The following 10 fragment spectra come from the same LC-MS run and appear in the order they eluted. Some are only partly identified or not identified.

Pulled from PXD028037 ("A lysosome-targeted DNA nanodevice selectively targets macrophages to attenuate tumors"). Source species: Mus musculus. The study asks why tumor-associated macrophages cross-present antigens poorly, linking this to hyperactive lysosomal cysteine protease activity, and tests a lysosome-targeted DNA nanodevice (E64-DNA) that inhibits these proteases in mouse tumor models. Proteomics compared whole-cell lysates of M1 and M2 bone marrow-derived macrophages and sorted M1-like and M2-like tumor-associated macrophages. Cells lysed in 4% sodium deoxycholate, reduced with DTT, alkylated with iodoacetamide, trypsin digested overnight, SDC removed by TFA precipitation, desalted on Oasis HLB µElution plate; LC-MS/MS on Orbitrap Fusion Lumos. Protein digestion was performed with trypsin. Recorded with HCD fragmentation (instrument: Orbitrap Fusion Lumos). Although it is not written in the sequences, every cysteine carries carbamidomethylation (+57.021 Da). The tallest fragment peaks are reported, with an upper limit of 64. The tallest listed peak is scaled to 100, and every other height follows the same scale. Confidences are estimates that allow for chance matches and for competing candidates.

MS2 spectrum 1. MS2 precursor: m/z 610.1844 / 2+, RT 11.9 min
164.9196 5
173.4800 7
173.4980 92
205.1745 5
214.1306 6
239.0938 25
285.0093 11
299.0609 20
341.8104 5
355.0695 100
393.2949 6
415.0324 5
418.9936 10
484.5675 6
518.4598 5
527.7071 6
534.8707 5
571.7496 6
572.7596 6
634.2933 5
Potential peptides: not identified

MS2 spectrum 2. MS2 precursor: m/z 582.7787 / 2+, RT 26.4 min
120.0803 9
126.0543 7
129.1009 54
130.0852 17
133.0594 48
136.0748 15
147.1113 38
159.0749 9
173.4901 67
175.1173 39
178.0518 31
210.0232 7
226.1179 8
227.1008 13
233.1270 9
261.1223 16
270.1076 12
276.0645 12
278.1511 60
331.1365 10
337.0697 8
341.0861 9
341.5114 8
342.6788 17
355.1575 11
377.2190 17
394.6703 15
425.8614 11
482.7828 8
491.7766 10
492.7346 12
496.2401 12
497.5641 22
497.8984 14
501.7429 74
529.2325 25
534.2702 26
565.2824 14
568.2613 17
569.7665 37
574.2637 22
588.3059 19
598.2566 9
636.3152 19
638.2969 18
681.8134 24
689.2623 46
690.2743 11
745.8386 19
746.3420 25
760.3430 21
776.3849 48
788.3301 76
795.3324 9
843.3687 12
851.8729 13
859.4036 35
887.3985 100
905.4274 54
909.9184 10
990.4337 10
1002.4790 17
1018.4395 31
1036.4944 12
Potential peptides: unknown

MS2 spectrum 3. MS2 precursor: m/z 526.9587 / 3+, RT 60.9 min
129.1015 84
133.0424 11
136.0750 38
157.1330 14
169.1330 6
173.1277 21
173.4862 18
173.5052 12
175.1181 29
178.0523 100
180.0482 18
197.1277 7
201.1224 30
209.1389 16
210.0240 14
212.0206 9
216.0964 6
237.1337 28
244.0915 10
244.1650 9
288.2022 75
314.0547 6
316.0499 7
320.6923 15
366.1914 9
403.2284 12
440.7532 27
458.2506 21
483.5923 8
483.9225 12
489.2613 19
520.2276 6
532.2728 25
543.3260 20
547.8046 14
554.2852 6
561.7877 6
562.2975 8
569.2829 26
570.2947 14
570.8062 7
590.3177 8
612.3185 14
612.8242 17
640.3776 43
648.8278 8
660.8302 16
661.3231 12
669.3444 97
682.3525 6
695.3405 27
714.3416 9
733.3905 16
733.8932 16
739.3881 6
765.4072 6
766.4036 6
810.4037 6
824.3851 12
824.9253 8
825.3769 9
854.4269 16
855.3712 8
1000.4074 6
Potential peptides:
* IKNEVDSTLTFRR	probable, 95%
Marked peaks:
669.3444 → y11++
175.1181 → y1
440.7532 → y7++
489.2613 → y8-H2O++
612.8242 → y10++ isotope
660.8302 → y11-NH3++
733.8932 → y12++ isotope
733.3905 → y12++
612.3185 → y10++
547.8046 → y9++

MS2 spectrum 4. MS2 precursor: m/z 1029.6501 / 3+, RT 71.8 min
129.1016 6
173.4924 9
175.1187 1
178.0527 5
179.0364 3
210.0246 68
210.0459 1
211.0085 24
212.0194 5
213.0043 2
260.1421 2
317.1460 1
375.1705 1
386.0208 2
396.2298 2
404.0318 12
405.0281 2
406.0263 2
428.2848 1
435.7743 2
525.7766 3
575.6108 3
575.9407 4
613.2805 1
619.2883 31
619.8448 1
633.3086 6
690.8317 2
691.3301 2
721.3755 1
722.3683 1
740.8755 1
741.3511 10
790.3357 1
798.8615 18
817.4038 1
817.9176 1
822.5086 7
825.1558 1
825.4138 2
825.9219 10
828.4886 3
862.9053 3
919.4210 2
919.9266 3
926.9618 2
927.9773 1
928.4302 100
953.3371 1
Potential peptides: not identified

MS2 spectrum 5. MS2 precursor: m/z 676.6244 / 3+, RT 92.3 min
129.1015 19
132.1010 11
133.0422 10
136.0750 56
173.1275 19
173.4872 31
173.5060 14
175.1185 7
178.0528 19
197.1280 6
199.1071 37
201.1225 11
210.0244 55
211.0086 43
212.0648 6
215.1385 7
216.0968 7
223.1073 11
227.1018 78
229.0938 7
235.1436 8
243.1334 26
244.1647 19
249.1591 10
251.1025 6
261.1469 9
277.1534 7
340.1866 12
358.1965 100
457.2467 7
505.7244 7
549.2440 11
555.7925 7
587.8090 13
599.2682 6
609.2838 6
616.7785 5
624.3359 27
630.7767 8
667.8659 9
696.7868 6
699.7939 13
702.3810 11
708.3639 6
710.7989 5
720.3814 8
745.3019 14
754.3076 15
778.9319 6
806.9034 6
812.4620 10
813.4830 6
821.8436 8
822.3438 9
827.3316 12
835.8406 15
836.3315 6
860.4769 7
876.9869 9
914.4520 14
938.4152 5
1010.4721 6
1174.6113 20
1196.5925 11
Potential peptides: no peptide assigned

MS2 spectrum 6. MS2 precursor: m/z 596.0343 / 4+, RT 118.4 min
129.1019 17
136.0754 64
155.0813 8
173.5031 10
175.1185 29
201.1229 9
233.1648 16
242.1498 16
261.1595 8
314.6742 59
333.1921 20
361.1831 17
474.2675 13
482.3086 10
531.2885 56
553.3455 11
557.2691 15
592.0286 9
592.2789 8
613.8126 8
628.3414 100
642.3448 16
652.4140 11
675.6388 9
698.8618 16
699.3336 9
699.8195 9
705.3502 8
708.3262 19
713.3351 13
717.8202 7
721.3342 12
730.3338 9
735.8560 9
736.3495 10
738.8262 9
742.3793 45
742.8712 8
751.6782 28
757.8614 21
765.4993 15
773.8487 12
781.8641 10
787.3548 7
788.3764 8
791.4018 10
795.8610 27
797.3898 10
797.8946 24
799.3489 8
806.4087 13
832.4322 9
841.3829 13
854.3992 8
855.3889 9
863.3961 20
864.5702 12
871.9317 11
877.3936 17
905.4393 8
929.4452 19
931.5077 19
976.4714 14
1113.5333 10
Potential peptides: not identified
Part of the spectrum fits: GDGVVLVAPPLR, 2+, precursor 596.86. Ions: y1 175.1185, y4 482.3086, y5 553.3455, y6 652.4140, y7 765.4993, y8 864.5702

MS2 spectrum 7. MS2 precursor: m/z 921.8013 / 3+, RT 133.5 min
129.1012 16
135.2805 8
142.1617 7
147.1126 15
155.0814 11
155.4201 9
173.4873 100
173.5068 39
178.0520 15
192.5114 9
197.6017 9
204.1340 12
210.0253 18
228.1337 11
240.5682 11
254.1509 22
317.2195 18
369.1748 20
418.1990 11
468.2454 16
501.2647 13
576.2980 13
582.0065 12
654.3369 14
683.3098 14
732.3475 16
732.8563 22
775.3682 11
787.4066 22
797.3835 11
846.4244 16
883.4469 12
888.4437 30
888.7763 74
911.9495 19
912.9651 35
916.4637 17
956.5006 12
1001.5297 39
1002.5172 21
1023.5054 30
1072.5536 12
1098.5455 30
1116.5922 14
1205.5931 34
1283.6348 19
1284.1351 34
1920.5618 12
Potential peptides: unassigned

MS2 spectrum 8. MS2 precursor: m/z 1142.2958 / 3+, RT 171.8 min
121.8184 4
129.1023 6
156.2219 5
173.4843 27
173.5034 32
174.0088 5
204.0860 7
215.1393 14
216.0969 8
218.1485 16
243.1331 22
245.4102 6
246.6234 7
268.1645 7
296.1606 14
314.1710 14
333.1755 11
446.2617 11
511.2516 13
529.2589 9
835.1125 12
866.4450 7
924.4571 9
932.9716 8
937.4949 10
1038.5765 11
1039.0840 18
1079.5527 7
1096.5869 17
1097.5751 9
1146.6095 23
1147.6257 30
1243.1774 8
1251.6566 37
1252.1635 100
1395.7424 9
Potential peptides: no reliable match

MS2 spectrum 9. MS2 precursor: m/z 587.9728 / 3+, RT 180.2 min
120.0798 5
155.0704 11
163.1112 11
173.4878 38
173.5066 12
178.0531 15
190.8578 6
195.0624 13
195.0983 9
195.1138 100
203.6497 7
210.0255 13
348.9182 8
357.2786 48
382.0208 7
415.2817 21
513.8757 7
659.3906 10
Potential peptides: not identified

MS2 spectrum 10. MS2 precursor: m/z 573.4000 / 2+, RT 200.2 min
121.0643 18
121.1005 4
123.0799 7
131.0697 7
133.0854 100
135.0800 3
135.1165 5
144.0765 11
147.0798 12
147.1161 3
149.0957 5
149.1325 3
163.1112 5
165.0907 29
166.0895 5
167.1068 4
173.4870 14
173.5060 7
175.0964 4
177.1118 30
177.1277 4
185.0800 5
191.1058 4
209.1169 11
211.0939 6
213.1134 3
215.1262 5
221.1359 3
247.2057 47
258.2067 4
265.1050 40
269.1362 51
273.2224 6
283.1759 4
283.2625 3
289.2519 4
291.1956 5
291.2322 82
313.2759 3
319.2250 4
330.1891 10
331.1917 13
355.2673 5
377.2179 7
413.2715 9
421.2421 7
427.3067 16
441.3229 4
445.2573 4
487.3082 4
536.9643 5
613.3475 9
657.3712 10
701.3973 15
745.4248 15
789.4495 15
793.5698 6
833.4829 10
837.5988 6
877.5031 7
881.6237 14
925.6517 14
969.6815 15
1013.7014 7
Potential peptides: unknown